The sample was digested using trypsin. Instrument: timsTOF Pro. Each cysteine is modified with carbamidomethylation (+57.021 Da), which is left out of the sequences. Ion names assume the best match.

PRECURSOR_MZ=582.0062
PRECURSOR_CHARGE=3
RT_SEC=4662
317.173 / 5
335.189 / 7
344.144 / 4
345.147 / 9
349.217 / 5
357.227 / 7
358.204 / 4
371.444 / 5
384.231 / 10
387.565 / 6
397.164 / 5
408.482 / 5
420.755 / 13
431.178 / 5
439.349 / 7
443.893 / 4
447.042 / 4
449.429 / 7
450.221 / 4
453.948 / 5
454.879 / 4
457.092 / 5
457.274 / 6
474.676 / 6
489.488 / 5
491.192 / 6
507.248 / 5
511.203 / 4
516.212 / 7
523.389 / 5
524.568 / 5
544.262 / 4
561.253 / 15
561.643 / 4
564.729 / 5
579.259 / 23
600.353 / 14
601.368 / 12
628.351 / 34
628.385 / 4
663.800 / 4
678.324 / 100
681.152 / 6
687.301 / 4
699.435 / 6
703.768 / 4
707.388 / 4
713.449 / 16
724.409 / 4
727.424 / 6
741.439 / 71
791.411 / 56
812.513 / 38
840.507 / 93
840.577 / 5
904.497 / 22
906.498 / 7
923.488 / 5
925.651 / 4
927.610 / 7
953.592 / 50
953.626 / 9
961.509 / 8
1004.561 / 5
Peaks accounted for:
y_3: 335.189
y_4: 450.221
y_5: 579.259
y_6: 678.324
y_7: 791.411
y_8: 904.497
b_3: 384.231
b_5: 628.351
b_6: 741.439
b_7: 840.507
b_7^2+: 420.755
b_8: 953.592
y_5-H2O: 561.253
b_6-NH3: 724.409
a_7: 812.513
internal-VED: 344.144
internal-VEDS: 431.178
Best hit: LNRPFLVLIVEDSTK
Probability correct: 99%
Other candidates: none
Modified residues: none; Chemical formula: C80H134N20O23; Calculated mass: 1742.9931 Da; Error: +2.1 ppm; Matched intensity: 66%; Cleavages seen: 9 of 14; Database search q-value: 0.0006; Precursor neutral mass: 1742.997 Da; Stretches of unproven order: L1-R3, P4-F5, S13-K15